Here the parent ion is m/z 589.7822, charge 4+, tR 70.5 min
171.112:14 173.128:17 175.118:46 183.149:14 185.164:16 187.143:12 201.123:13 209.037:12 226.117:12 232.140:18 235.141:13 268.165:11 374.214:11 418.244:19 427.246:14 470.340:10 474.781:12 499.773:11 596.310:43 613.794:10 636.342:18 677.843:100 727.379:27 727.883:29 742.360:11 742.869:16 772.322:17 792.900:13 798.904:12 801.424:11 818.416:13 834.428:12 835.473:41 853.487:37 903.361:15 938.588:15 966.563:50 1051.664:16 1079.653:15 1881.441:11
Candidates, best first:
- M(ox)KDYFAMVYANRVDVYAQR | 90%
Modified residues: oxidation on M1 | Chemical formula: C105H158N28O30S2 | Mass error: -6.1 ppm | Share of listed intensity explained: 39% | Backbone bonds with an ion: 7 of 18 | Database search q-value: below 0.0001 | Neutral mass: 2355.100 Da | Order taken from the database: M1-A6, A10-D14, V15-Y16, A17-Q18
Ion assignments:
175.118  y1
374.214  y3
636.342  y5
596.310  y10^2+
677.843  y11^2+
727.379  y12^2+
792.900  y13^2+
772.322  b6
903.361  b7
727.883  y12^2+ M+1

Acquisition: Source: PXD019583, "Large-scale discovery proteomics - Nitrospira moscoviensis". The sample comes from Nitrospira moscoviensis. Sample conditions: run type: fraction series; strain: M-1; genome: NZ_CP011801.1; material: cells; medium: NOB mineral salts medium with nitrite; setting: membrane bioreactor, steady state; extract: soluble protein fraction, high pH reversed-phase fractionated; fraction: high pH fraction 6. The protease here was trypsin. Instrument | Q Exactive.